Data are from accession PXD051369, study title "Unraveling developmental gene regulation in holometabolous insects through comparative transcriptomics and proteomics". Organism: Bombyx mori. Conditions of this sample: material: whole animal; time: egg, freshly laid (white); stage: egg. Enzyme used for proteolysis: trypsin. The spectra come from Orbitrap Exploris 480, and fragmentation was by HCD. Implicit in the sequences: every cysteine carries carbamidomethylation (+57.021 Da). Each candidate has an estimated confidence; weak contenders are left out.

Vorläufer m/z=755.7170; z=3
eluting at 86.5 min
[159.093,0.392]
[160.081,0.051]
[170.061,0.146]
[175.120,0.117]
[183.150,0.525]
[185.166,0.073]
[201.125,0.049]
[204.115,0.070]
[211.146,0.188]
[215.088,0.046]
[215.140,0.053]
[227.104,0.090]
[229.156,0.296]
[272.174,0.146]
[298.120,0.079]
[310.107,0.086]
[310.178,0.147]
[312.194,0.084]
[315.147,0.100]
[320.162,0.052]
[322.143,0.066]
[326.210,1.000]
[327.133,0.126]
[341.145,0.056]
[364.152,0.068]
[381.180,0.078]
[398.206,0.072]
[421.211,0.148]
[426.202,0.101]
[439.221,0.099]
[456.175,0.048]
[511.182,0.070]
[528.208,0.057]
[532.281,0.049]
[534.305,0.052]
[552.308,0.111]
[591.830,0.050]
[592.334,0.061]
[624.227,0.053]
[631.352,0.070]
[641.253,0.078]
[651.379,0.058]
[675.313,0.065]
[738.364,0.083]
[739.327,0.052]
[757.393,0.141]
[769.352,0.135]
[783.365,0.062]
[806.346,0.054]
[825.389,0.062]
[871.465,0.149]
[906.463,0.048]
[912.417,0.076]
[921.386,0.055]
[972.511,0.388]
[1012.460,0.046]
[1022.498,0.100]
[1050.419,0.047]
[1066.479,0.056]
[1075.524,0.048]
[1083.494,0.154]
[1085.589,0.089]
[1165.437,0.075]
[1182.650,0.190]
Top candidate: WQKPENDGGAPITGYVIEYK
Conf.: firm
PTMs: none | Precursor error: +7.9 ppm | Explained intensity: 37% | Stretches of unproven order: W1-Q2, K3-G9, G14-Y15, Y19-K20
What each peak is:
310.178 y2 +YK
439.221 y3 +E
552.308 y4 +I
651.379 y5 +V
871.465 y7 +GY
972.511 y8 +T
1085.589 y9 +I
1182.650 y10 +P
591.830 y10^2
315.147 b2 +WQ
1012.460 b9
1083.494 b10 +A
421.211 y3-H2O
534.305 y4-H2O
298.120 b2-NH3
1066.479 b10-NH3
312.194 internal PIT
320.162 internal GYV
322.143 internal TGY
341.145 internal PEN
456.175 internal PEND
532.281 internal PITGY
631.352 internal PITGYV
159.093 imm(W)
592.334 y10^2 iso1